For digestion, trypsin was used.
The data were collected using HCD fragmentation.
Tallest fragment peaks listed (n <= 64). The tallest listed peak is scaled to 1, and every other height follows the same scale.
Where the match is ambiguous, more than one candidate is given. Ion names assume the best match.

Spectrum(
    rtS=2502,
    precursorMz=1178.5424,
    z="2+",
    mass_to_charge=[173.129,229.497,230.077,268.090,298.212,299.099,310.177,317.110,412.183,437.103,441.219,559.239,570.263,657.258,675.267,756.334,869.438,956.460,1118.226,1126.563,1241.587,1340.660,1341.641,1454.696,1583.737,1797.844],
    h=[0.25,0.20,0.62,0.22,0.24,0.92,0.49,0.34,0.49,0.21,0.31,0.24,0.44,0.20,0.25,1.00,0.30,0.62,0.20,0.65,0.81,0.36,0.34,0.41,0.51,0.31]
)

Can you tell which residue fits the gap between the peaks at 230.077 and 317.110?
The gap is 87.033, which matches serine (S), residue mass 87.032.

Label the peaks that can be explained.
310.18 = y2; 441.22 = y3; 570.26 = y4; 756.33 = y5; 869.44 = y6; 956.46 = y7; 1126.56 = y9; 1241.59 = y10; 1340.66 = y11; 1454.70 = y12; 1583.74 = y13; 1797.84 = y15; 230.08 = b2; 317.11 = b3; 559.24 = b5; 299.10 = b3-H2O; 412.18 = b4-H2O

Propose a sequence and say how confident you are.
{"DNSLEDVENVDGLSLWEMYK": "confident"}

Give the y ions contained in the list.
y2, y3, y4, y5, y6, y7, y9, y10, y11, y12, y13 and y15.

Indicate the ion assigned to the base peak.
m/z 756.334 is labelled y5, which refers to the last 5 residues (WEMYK), charge 1+.

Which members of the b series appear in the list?
b2, b3 and b5.

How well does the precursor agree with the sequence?
Theoretical m/z = 1178.5361, thus error = +5.3 ppm.